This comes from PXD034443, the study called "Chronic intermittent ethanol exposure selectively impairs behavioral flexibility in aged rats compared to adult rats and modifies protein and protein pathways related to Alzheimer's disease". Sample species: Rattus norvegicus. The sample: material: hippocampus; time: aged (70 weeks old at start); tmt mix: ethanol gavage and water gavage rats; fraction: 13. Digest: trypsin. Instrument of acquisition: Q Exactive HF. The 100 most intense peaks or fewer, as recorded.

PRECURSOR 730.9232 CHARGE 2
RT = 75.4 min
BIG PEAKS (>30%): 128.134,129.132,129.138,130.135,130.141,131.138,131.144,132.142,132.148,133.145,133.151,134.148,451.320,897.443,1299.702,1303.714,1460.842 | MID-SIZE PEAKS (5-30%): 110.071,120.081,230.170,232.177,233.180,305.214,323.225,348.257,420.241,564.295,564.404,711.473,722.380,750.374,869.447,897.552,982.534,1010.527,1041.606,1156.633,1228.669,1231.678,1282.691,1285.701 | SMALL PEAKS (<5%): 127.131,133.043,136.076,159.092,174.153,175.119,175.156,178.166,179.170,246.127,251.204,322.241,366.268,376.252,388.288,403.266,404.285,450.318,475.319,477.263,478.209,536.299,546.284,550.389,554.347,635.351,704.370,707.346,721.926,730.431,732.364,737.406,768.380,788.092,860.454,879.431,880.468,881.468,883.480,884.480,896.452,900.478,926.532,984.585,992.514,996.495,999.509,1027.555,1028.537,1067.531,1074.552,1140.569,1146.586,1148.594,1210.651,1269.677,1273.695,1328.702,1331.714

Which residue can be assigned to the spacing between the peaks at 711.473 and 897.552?
The interval measures 186.079 and matches tryptophan (W), residue mass 186.079.

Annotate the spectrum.
120.081: imm. F; 127.131: tag reporter; 128.134: tag reporter; 129.132: tag reporter; 129.138: tag reporter; 130.135: tag reporter; 130.141: tag reporter; 131.138: tag reporter; 131.144: tag reporter; 132.142: tag reporter; 132.148: tag reporter; 133.145: tag reporter; 133.151: tag reporter; 134.148: tag reporter; 159.092: imm. W; 305.214: whole tag; 420.241: b1; 451.320: y1; 477.263: b2; 478.209: internal-GSWF; 536.299: a3; 546.284: b3-18; 564.295: b3; 564.404: y2; 711.473: y3; 722.380: a4; 750.374: b4; 869.447: a5; 879.431: b5-18; 897.443: b5; 897.552: y4; 982.534: a6; 984.585: y5; 992.514: b6-18; 1010.527: b6; 1041.606: y6; 1460.842: prec

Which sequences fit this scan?
[TMTpro]-DGSWFLK[TMTpro] (prob. 99%)

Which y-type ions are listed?
y1, y2, y3, y4, y5 and y6.

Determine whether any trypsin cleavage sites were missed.
Zero missed sites.

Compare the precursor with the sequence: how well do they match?
The error is -0.1 ppm, given a calculated m/z of 730.9233.

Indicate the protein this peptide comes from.
Disks large-associated protein 2 (Dlgap2, P97837), residues 871 to 877.